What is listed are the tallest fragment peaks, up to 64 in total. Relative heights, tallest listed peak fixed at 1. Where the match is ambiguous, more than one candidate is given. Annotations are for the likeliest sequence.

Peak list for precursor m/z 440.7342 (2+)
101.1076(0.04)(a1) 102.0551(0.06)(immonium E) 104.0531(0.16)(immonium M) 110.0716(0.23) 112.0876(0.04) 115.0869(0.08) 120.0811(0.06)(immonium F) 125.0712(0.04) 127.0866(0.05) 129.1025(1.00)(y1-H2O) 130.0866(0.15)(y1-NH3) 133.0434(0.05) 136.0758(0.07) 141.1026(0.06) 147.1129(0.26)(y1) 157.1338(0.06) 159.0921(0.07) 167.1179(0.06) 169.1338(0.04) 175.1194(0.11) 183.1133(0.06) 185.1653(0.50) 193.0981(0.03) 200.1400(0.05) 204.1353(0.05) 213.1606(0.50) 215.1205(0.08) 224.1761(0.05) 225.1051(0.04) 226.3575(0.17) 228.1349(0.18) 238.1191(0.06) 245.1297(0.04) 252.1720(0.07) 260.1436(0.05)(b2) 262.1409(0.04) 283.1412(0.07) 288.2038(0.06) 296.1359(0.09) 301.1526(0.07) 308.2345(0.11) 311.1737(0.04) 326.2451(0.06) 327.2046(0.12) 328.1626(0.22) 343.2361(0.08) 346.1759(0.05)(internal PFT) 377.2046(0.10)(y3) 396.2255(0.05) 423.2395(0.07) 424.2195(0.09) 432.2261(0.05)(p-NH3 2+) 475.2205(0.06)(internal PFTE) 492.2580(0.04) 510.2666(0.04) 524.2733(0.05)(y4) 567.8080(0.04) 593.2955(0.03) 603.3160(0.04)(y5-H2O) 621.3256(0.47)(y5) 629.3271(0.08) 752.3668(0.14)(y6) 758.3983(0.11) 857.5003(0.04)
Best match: KMPFTEK
ID confidence: secure, 99%
Mass error: +1.6 ppm
Explained intensity: 38%
Cleavages seen: 5 of 6
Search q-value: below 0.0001
Protein: X-ray repair cross-complementing protein 6 (XRCC6, P12956)
Order taken from the database: T5-E6

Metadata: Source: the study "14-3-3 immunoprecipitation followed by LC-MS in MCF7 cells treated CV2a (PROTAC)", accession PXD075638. Organism(s): Homo sapiens. The sample: strain: MCF7; material: cells; extract: pan-14-3-3 immunoprecipitation. Peptides were generated by digestion with trypsin. Acquisition details: instrument Orbitrap Exploris 480, fragmentation HCD.